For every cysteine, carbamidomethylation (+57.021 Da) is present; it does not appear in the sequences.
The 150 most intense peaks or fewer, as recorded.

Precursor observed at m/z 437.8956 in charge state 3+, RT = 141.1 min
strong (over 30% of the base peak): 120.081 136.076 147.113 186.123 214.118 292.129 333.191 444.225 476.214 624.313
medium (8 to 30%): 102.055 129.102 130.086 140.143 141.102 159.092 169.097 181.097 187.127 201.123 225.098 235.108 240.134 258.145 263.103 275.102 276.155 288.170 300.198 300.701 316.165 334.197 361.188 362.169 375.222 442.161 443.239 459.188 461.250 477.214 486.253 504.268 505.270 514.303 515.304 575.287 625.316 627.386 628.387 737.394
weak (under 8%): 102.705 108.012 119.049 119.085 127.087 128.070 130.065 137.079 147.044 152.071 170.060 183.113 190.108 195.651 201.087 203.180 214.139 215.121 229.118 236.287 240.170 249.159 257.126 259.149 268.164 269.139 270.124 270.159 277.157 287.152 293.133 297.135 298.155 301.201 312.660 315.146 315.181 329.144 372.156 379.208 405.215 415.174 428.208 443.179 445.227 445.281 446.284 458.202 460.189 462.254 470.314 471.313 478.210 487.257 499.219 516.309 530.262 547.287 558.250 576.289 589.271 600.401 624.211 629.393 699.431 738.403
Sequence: NVFDVIYQWK
Certainty: very strong
Runners-up: none in contention
Mods: none
Theoretical neutral mass: 1310.6659 Da
Error: -0.7 ppm
Intensity explained: 68%
Bond coverage: 8 of 9
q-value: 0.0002
Observed mass: 1310.665 Da
Annotated peaks: immonium F = 120.081; y1-H2O = 129.102; y1-NH3 = 130.086; immonium Y = 136.076; immonium Y isotope = 137.079; y1 = 147.113; immonium W = 159.092; a2 = 186.123; a2 isotope = 187.127; b2 = 214.118; b2 isotope = 215.121; internal FD-CO = 235.108; internal IY-CO = 249.159; internal FD = 263.103; internal IY = 277.157; internal QW-CO = 287.152; internal YQ = 292.129; internal YQ isotope = 293.133; y4^2+ = 312.660; internal QW = 315.146; y2-H2O = 315.181; y2-NH3 = 316.165; y2 = 333.191; y2 isotope = 334.197; b3 = 361.188; internal VFD = 362.169; internal IYQ = 405.215; y3-H2O = 443.239; y3-NH3 = 444.225; y3-NH3 isotope = 445.227; b4-H2O = 458.202; b4-NH3 = 459.188; b4-NH3 isotope = 460.189; y3 = 461.250; y3 isotope = 462.254; b4 = 476.214; b4 isotope = 477.214; internal YQW = 478.210; a5 = 547.287; b5-NH3 = 558.250; b5 = 575.287; b5 isotope = 576.289; y4 = 624.313; y4 isotope = 625.316; y5 = 737.394; y5 isotope = 738.403

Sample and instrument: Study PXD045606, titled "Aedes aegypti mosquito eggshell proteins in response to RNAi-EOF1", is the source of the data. The sample material stems from Aedes aegypti aegypti. Experimental condition: material: eggshell from mature ovarian follicles; extract: 6 M guanidine hydrochloride extraction, gel band; time: 4 days after blood meal. Proteins were subjected to digestion with trypsin. Data acquired on Q Exactive Plus.